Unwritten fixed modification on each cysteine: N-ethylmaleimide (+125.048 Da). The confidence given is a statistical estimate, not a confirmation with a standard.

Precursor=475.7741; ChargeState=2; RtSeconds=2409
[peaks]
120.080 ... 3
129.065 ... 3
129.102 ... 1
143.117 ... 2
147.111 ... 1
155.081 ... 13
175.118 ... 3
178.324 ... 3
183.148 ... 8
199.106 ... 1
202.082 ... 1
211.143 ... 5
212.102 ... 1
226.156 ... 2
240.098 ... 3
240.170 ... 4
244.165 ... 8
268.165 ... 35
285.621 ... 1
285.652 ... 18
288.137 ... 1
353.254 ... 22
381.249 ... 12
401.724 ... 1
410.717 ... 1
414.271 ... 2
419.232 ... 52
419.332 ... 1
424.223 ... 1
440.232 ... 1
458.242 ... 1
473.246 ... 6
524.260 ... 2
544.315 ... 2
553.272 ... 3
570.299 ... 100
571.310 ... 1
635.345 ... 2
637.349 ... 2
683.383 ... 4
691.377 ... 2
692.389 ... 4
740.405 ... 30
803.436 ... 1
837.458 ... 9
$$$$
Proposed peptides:
- LPGLPPNSR, likely
- IPGIPPNSR, long shot
Matched peaks (top candidate):
* 155.081 = internal PG
* 175.118 = y_1
* 183.148 = a_2
* 202.082 = internal NS
* 211.143 = b_2
* 212.102 = internal PN
* 240.170 = a_3
* 268.165 = b_3
* 285.652 = y_5^2
* 353.254 = a_4
* 381.249 = b_4
* 410.717 = y_8-NH3^2
* 419.232 = y_8^2
* 473.246 = y_4
* 553.272 = y_5-NH3
* 570.299 = y_5
* 683.383 = y_6
* 740.405 = y_7
* 837.458 = y_8

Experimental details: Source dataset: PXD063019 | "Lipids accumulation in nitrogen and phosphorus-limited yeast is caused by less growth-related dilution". Species listed for the study: Yarrowia lipolytica and Rhodotorula toruloides. Cleavage enzyme: trypsin. Peptide fragmentation: HCD.